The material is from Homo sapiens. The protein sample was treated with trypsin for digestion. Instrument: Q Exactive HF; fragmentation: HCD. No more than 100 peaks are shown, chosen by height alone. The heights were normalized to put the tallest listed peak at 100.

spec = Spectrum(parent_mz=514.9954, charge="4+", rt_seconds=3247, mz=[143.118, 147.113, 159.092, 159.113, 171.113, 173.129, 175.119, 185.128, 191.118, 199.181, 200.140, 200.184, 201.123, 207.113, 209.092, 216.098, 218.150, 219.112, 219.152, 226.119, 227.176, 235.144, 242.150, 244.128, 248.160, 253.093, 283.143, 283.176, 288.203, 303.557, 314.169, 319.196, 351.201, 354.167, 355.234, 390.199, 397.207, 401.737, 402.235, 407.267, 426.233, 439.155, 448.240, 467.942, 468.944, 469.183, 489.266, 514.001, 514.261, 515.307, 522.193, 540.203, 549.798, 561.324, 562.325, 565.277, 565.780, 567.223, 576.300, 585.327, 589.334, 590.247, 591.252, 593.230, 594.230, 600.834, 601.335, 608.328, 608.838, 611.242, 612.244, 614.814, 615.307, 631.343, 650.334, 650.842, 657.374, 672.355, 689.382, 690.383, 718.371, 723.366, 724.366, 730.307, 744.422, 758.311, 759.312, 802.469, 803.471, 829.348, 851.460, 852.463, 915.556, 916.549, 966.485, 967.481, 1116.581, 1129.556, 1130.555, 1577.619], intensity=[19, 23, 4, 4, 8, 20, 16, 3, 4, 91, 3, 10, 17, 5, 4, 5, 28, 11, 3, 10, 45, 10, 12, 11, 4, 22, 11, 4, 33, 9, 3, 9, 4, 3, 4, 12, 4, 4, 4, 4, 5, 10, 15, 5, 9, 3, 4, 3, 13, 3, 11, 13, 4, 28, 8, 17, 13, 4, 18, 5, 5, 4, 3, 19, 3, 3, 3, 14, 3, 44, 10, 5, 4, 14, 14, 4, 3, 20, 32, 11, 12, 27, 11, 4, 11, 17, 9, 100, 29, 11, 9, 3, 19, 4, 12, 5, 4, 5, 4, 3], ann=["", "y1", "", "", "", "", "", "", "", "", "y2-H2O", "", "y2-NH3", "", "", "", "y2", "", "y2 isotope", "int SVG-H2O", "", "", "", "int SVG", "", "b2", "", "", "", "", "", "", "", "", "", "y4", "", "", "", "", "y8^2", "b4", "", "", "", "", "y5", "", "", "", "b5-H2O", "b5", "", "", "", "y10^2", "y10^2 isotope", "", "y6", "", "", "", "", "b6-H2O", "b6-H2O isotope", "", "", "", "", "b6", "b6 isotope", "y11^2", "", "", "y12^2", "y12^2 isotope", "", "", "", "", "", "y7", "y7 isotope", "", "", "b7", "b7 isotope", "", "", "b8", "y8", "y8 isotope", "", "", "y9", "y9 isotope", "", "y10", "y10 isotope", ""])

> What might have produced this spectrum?
* DHGETAFAVYDKFSVGDAK [0.99]

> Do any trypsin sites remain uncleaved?
1, C-terminal to K12.

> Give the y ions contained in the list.
y1, y2, y4, y5, y6, y7, y8, y9, y10, y11 and y12.

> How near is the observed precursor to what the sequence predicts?
Since the calculated m/z is 514.9957, the error works out to -0.6 ppm.

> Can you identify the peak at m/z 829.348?
m/z 829.348 corresponds to b8, i.e. the first 8 residues (DHGETAFA), charge 1+.